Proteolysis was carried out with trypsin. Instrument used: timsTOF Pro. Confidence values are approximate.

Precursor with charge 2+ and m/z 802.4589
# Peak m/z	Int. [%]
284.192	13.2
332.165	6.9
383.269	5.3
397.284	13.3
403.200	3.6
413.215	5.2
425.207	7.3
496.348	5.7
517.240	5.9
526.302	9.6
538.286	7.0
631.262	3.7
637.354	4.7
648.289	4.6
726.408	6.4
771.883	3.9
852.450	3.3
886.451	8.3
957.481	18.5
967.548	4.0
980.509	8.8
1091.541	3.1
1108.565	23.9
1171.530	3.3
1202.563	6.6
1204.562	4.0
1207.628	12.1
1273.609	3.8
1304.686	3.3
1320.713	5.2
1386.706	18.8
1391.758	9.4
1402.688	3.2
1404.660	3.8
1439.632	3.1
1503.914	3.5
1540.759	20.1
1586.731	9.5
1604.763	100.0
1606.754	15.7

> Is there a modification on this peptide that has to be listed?
None to report.

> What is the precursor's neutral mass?
First m/z − 1.00728, then × 2: 1602.903 Da.

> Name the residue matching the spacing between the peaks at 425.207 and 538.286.
Observed 113.079, residue mass 113.084, matched to leucine or isoleucine (L/I).

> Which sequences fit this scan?
VLALVQQNTVLYDK, 99%

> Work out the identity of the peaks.
284.192 = b3, 397.284 = b4, 425.207 = y3, 496.348 = b5, 538.286 = y4, 637.354 = y5, 852.450 = y7, 967.548 = b9, 980.509 = y8, 1091.541 = y9-NH3, 1108.565 = y9, 1207.628 = y10, 1320.713 = y11, 1391.758 = y12
Further peaks fit a co-eluting peptide: AM[Oxidation]LANMAC[Carbamidomethyl]SLIEHK/2 at m/z 802.88, with 332.165 = b3, 403.200 = b4, 413.215 = y3, 517.240 = b5, 726.408 = y6, 957.481 = y8, 1202.563 = y10